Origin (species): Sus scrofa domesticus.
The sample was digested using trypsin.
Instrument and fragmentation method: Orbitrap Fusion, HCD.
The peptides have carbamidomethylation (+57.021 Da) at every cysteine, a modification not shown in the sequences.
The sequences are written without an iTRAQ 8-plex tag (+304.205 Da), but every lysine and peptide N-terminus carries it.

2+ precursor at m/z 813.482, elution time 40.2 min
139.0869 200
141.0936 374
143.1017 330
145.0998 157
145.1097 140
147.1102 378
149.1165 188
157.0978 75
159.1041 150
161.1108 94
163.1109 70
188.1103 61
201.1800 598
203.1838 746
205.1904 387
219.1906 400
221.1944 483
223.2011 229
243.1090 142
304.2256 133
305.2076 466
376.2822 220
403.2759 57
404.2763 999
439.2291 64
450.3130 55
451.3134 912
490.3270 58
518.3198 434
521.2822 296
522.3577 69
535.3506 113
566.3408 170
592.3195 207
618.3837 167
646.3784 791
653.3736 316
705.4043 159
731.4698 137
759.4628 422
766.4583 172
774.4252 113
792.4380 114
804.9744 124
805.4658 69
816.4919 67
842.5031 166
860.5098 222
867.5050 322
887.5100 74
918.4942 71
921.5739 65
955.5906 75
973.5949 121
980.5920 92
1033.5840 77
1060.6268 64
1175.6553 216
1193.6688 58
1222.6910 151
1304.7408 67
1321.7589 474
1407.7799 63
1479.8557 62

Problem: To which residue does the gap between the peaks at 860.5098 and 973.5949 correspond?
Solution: Subtraction gives 113.0851, which matches the residue mass of leucine or isoleucine (L/I) (113.0841).

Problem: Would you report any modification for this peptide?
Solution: None to report.

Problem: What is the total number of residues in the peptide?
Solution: A total of 9 residues.

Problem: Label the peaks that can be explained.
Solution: 451.3134 -> y1 +K; 566.3408 -> y2 +D; 653.3736 -> y3 +S; 766.4583 -> y4 +L; 867.5050 -> y5 +T; 980.5920 -> y6 +I; 1222.6910 -> y8 +NQ; 404.2763 -> b1 +V; 518.3198 -> b2 +N; 646.3784 -> b3 +Q; 759.4628 -> b4 +I; 860.5098 -> b5 +T; 973.5949 -> b6 +L; 1060.6268 -> b7 +S; 1175.6553 -> b8 +D; 842.5031 -> b5-H2O; 955.5906 -> b6-H2O; 376.2822 -> a1; 490.3270 -> a2; 618.3837 -> a3; 731.4698 -> a4; 804.9744 -> precursor-NH3 2+; 243.1090 -> internal-NQ

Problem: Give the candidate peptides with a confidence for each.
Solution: VNQITLSDK (confident)
Probable co-eluting peptide: TDAISIQAAK (2+), giving 521.2822 -> b2; 592.3195 -> b3; 705.4043 -> b4; 792.4380 -> b5; 1033.5840 -> b7